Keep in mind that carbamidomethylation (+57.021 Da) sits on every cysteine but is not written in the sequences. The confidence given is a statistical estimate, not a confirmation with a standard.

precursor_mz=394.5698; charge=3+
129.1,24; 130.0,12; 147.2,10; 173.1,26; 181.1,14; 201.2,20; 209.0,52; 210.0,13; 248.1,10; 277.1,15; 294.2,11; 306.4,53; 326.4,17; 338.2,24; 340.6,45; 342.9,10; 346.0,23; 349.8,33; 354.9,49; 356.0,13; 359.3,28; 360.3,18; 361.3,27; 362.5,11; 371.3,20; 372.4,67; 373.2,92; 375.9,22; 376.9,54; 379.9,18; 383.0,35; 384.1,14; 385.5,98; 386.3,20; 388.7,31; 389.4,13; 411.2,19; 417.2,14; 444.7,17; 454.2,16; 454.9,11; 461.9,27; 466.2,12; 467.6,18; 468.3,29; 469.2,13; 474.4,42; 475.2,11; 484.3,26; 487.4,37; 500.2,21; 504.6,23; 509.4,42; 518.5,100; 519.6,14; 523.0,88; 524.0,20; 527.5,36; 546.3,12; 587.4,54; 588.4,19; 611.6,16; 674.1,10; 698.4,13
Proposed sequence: HAFKSHILTK
Est. probability: 99%
Molecular formula: C55H88N16O13
Calculated mass: 1180.6717 Da
Error: +13.4 ppm
Matched intensity: 35%
Cleavages seen: 8 of 9
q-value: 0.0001
Precursor neutral mass: 1180.688 Da
Annotation: 518.5 b9(2+), 523.0 y9(2+), 306.4 y5(2+), 209.0 b2, 354.9 b6(2+), 474.4 y4, 487.4 y8(2+), 349.8 y6(2+), 388.7 precursor-18(3+), 361.3 y3, 484.3 b4, 338.2 b3-18, 411.2 b7(2+), 181.1 a2 or y3(2+), 698.4 y6, 248.1 y2, 147.2 y1

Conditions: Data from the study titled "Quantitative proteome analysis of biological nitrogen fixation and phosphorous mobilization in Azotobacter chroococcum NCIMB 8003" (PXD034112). The peptides come from proteins digested with trypsin. For these measurements the instrument was Orbitrap Fusion and fragmentation was done by CID. Fragment m/z values are accurate only to about 0.5.